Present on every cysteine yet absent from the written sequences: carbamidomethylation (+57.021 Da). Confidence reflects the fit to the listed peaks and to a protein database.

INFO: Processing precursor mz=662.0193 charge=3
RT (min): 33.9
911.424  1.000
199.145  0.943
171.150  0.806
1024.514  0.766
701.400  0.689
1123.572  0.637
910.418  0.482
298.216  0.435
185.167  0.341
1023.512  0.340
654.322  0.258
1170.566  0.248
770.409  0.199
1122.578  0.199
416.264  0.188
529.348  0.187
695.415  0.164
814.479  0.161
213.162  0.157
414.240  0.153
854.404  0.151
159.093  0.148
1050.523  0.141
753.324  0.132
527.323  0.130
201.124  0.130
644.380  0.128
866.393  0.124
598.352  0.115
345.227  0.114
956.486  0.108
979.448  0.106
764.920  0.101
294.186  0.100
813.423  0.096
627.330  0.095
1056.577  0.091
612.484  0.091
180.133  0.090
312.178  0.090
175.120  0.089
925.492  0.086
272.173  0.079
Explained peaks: 175.12 y1 +R; 345.23 y3 +LG; 416.26 y4 +A; 529.35 y5 +L; 644.38 y6 +D; 701.40 y7 +G; 814.48 y8 +L; 414.24 b4; 527.32 b5 +I; 598.35 b6 +A; 770.41 b8 +DG; 1170.57 b12; 627.33 y13-H2O++; 298.22 internal IIA
Best match: KGDIIADGPSTDLGDLALGR
Probability: 0.99
Modifications: none
Chemical formula: C84H142N24O31
Monoisotopic mass: 1983.0273 Da
Share of listed intensity explained: 27%
Backbone bonds with an ion: 11 of 19
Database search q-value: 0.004
Neutral mass: 1983.036 Da
Residues the ladder does not order: K1-I4, D7-G8, P9-D12, L18-G19

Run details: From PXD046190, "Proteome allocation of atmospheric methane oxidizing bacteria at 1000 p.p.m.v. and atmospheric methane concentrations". The study's record names Methylocystis rosea SV97 and Methylocapsa palsarum. Lyophilized filter-grown cells sonicated in urea/SDC/TEAB, reduced with DTT, alkylated with IAA, digested with Lys-C and trypsin, SDC precipitated, C18 cleanup; label-free LC-MS/MS on Orbitrap Exploris 480. Conditions of this sample: strain: MG08; material: cells from filter culture. The peptides result from digestion with trypsin. Tandem mass spectra were obtained on Orbitrap Exploris 480 by means of HCD fragmentation.